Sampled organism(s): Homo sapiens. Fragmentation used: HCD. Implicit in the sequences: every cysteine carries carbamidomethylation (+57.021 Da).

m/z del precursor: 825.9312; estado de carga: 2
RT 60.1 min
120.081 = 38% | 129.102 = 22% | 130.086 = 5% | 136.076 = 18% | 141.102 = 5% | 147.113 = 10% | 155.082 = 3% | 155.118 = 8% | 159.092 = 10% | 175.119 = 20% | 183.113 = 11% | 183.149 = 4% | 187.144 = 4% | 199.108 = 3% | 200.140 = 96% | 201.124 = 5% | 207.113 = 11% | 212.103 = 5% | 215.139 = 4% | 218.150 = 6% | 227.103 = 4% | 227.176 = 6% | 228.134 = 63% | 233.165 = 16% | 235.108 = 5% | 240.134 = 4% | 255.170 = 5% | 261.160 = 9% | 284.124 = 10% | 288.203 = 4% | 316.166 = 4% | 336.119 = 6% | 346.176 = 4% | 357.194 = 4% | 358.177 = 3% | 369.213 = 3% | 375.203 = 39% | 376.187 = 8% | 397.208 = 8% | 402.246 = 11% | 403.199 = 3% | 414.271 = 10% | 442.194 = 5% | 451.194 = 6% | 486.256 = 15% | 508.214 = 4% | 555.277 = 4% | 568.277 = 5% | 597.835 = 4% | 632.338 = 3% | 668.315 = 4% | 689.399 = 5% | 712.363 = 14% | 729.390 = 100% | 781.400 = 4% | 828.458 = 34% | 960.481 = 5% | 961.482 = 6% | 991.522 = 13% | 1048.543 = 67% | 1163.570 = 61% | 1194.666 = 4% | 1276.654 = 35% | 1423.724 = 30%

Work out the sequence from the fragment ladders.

The precursor's neutral mass is 1649.848 Da, given m/z 825.9312 and charge 2+.

y ions read from the C-terminal end; the starting point is water plus a proton (19.018):
y1 175.119: +156.101 = R
y2 288.203: +113.084 = L/I
y3 402.246: +114.043 = N
y5 632.338: +230.092 = possibly E + T, or M + V
y6 729.390: +97.052 = P
y7 828.458: +99.068 = V
y8 991.522: +163.064 = Y
y9 1048.543: +57.021 = G
y10 1163.570: +115.027 = D
y11 1276.654: +113.084 = L/I
y12 1423.724: +147.070 = F
Subtracting the last y ion from MH+: 227.13 = possibly A + R, or L/I + N, or Q + V

b series, read from the N-terminus, beginning at a proton (1.007):
b2 228.134: +227.127 = possibly A + R, or L/I + N, or Q + V
b3 375.203: +147.069 = F

Reading, N- to C-terminus: [227.127 Da]FLDGYVP[230.092 Da]NLR (unresolved stretches are given as masses). Any L could be I.

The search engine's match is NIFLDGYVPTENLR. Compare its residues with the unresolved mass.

Gap 227.127 -> NI (227.127)
Gap 230.092 -> TE (230.090)
The peptide's calculated mass is 1649.841 Da.

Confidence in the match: very strong
Interpreted peaks:
729.390: y6
200.140: a2
1048.543: y9
228.134: b2
1163.570: y10
375.203: b3
120.081: Imm-F
1276.654: y11
828.458: y7
1423.724: y12
175.119: y1
136.076: Imm-Y
233.165: internal IF-CO
712.363: y12^2
991.522: y8
402.246: y3
261.160: internal IF
376.187: internal FLD
336.119: internal DGY
442.194: internal PTEN
288.203: y2
555.277: internal PTENL
357.194: b3-H2O
199.108: internal PT
632.338: y5
358.177: b3-NH3